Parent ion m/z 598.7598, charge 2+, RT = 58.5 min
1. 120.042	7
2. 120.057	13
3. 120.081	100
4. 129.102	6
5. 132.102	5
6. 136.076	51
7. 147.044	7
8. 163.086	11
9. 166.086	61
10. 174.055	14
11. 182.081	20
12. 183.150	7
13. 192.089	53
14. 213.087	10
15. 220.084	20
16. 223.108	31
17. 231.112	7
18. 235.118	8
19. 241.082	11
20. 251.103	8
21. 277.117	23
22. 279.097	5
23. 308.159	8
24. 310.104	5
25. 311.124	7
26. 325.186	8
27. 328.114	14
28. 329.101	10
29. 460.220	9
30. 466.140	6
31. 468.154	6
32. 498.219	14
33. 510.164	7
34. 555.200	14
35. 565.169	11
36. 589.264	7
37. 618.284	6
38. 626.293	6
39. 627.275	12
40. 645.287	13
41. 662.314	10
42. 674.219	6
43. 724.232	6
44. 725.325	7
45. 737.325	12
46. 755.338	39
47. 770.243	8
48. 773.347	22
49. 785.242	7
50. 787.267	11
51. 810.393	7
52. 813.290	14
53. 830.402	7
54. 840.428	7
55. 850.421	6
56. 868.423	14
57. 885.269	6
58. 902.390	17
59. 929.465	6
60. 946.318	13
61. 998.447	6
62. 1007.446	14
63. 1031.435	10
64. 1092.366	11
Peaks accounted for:
| m/z | ion |
|---|---|
| 166.09 | y1 +F |
| 498.22 | b5 |
| 645.29 | b6 +F |
| 773.35 | b7 +Q |
| 902.39 | b8 +E |
| 1031.44 | b9 +E |
| 277.12 | y2-H2O |
| 627.28 | b6-H2O |
| 755.34 | b7-H2O |
| 460.22 | int PSFQ |
| 589.26 | int PSFQE |
| 120.08 | immonium F |
Candidate: TPDPSFQEEF
Match probability: 99%
Precursor mass error: +1.4 ppm; Cleavages seen: 5 of 9; Taxon: Homo sapiens; Precursor neutral mass: 1195.505 Da; Residues whose order the peaks leave open: T1-S5

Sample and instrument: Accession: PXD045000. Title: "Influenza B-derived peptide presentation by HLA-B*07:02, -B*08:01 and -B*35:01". Organism: Homo sapiens. Conditions of this sample: strain: C1R.B*35:01; material: B-lymphoblastoid cells; genotype: transfected with HLA-B*35:01; treatment: uninfected; extract: HLA class I peptides immunopurified with W6/32 antibody; fraction: pool 9. No protease digestion was performed before the peptides were measured. Source instrument: Q Exactive.